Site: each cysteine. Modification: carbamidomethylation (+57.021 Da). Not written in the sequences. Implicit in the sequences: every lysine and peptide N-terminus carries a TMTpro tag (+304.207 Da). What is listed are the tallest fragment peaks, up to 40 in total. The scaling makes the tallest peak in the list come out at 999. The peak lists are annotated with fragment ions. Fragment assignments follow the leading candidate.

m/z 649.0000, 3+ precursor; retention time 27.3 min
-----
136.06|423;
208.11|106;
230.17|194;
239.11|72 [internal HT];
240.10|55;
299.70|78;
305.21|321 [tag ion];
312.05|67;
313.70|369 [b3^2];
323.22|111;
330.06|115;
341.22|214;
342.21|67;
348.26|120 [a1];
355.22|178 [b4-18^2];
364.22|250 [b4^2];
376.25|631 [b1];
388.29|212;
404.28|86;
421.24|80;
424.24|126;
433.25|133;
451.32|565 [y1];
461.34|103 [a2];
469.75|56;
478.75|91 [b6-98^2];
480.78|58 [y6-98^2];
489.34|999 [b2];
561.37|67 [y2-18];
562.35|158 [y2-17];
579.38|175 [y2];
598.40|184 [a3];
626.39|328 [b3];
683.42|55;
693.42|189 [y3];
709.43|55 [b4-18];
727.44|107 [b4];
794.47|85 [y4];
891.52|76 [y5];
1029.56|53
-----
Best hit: ALHTCS(+79.97)PTNQK (99%)
Modified residues: phosphorylation on S6
Molecular formula: C67[13C]14H136N19[15N]4O27PS
Monoisotopic mass: 1943.9785 Da
Precursor error: -0.2 ppm
Bond coverage: 9 of 10
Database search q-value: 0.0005
Protein: Potassium voltage-gated channel, subfamily Q, member 5 (Kcnq5, G3UYG5)
Measured neutral mass: 1943.978 Da

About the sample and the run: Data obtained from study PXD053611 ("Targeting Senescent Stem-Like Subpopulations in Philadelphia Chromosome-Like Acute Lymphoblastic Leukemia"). The material is from Mus musculus. Recorded for this sample: run type: fraction series; material: leukemia cells from xenograft; health: CRLF2-rearranged Ph-like B-cell acute lymphoblastic leukemia; treatment: ruxolitinib in vivo; extract: TiO2 phosphopeptide enrichment; mixed channels: ruxolitinib 0, 3, 7, 28, 56 days in two xenograft models; fraction: 2. Protein digestion was performed with trypsin. Which instrument and fragmentation? Q Exactive HF and HCD.